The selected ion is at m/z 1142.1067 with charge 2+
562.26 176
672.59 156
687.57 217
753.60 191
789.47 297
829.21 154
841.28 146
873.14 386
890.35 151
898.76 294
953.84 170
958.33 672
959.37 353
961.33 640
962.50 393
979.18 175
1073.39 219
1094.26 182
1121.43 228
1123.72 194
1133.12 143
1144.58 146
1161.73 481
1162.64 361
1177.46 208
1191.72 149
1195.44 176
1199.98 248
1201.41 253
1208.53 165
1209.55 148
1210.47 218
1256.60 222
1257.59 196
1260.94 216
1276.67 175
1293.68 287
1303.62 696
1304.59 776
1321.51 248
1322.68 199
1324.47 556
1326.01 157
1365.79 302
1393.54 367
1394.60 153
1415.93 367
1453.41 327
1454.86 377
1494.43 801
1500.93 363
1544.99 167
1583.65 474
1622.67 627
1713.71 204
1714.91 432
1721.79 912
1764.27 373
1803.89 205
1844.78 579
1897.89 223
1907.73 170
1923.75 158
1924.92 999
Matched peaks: no ion series assigned
Suggested sequence: unidentified

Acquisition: Biological source: Homo sapiens. Proteins were digested with trypsin. The instrument was Orbitrap Fusion, and the fragmentation method was CID. Expect fragment mass errors of up to 0.5 m/z.